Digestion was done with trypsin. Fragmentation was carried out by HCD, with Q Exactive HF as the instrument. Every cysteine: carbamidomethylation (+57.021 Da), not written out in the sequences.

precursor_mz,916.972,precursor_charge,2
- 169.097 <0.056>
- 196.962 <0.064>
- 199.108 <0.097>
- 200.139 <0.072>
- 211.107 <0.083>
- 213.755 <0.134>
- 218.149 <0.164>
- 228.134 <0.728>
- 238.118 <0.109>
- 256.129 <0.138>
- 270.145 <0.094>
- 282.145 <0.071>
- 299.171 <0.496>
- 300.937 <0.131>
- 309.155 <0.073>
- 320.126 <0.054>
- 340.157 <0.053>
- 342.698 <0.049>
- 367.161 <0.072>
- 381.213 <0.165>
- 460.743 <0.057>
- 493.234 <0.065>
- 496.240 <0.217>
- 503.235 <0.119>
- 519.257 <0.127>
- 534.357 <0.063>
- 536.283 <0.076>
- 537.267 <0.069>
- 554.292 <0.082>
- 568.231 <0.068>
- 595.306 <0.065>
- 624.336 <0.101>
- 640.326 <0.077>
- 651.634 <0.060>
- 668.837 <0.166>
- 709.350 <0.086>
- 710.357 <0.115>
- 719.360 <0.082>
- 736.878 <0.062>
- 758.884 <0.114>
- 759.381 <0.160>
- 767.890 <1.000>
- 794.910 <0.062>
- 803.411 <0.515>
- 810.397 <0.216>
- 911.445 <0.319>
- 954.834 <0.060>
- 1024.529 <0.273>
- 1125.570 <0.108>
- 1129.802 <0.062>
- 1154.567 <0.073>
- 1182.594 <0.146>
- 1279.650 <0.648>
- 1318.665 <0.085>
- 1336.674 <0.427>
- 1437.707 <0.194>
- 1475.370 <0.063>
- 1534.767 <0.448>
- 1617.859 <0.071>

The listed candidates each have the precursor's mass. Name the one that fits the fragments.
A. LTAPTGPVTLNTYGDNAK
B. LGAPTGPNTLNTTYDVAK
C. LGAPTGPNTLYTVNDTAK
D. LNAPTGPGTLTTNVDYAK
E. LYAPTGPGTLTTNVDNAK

LNAPTGPGTLTTNVDYAK, option D. Matching the b and y ions to the spectrum gives 1 for A, 7 for B, 6 for C, 22 for D and 1 for E.

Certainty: 99%
Marked peaks:
- AP internal, 169.10
- PT internal, 199.11
- a2+, 200.14
- b2-NH3+, 211.11
- y2+, 218.15
- b2+, 228.13
- PTG-H2O internal, 238.12
- PTG internal, 256.13
- APT internal, 270.15
- b3-NH3+, 282.15
- b3+, 299.17
- y3+, 381.21
- y4+, 496.24
- b6-H2O+, 536.28
- b6-NH3+, 537.27
- b6+, 554.29
- y5+, 595.31
- y12++, 640.33
- y13++, 668.84
- y6+, 709.35
- y14-H2O++, 710.36
- y14++, 719.36
- y15-H2O++, 758.88
- y15-NH3++, 759.38
- y15++, 767.89
- y16++, 803.41
- y7+, 810.40
- y8+, 911.45
- y9+, 1024.53
- y10+, 1125.57
- y11+, 1182.59
- y12+, 1279.65
- y13-H2O+, 1318.67
- y13+, 1336.67
- y14+, 1437.71
- y15+, 1534.77